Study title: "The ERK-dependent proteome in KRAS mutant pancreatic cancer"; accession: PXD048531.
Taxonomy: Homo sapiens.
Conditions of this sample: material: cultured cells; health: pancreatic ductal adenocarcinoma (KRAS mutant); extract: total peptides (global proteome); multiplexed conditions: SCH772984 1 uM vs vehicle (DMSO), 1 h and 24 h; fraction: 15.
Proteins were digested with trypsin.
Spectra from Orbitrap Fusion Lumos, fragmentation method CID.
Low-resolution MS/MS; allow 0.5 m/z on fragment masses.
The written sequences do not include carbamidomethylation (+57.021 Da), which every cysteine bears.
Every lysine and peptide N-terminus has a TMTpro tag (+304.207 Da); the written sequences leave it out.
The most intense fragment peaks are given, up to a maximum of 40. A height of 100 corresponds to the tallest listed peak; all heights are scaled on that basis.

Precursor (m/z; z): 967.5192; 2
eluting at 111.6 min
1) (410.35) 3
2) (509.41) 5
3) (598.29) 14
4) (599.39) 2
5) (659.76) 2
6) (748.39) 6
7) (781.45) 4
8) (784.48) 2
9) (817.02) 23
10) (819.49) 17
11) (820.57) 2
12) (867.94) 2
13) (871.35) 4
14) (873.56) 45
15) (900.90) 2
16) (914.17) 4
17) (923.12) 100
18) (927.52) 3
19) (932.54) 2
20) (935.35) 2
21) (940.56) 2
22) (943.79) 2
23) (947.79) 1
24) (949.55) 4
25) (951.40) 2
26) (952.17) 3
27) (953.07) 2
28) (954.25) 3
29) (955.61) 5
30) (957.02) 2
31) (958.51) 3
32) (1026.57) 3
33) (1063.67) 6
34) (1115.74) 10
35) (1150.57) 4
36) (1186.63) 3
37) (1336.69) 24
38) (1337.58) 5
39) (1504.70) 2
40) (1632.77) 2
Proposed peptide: DLSQAPFSWPAGALVA
Match confidence: probable, 90%
Mods: only the fixed ones | Error: -1.6 ppm | Share of listed intensity explained: 32% | Source protein: Putative peptidyl-tRNA hydrolase PTRHD1 (PTRHD1, Q6GMV3) | Precursor neutral mass: 1933.024 Da | Peptide ends: one end was not made by the enzyme | Order taken from the database: D1-Q4, P6-F7, P10-A11, G12-A13, L14-A16
Peak labels: 1336.69 = b9 | 819.49 = b5 | 598.29 = y7 | 1115.74 = y11 | 748.39 = b4 | 1063.67 = b7 | 1337.58 = b9 M+1 | 1150.57 = b8 | 871.35 = y9 | 1186.63 = y12 | 958.51 = parent-H2O 2+ | 784.48 = y8 | 1632.77 = b13 | 820.57 = b5 M+1 | 599.39 = y7 M+1 | 1504.70 = b11